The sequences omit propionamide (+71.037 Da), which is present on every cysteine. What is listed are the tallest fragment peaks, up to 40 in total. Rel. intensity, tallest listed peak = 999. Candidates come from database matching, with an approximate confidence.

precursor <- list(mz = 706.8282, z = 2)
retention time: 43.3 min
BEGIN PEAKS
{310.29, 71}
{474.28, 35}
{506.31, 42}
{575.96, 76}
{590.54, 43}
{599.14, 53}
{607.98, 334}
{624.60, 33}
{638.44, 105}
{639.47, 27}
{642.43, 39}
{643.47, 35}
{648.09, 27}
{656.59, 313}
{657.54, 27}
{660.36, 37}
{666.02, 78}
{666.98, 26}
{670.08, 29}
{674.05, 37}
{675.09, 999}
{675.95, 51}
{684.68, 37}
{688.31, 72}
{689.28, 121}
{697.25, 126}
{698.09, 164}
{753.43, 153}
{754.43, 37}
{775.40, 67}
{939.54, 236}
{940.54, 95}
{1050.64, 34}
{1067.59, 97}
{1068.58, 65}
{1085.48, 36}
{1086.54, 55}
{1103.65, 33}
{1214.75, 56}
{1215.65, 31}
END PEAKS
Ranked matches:
  TPM[Oxidation]QWDNTIYK 99%
Modifications: oxidation on M3
Chemical formula: C63H93N15O20S
Error: -1.7 ppm
Intensity explained: 54%
Bond coverage: 7 of 10
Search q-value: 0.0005
Organism: Clostridioides difficile
Observed mass: 1411.642 Da
Order not shown by the fragments: N7-I9, Y10-K11
Peaks accounted for: 310.29 y2 | 638.44 y5 | 753.43 y6 | 939.54 y7 | 1067.59 y8 | 1214.75 y9 | 607.98 y9^2+ | 656.59 y10^2+ | 474.28 b4 | 660.36 b5 | 775.40 b6 | 1103.65 b9 | 506.31 y4-18 | 1050.64 y8-17 | 642.43 b5-18 | 1085.48 b9-18 | 1086.54 b9-17 | 698.09 prec-18^2+ | 639.47 y5 M+1 | 754.43 y6 M+1 | 940.54 y7 M+1 | 1068.58 y8 M+1 | 1215.65 y9 M+1

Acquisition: Derived from Clostridioides difficile 630. Sample details: strain: 630Δerm; material: cells; extract: cytosolic protein fraction; medium: brain heart infusion (BHI) complex medium; time: late exponential phase; internal standard: 15N-labelled cells grown on 15N-CDCM. The proteins had been digested by trypsin. The fragmentation method was CID, and the measurements were made on LTQ Orbitrap Velos. Expect fragment mass errors of up to 0.5 m/z.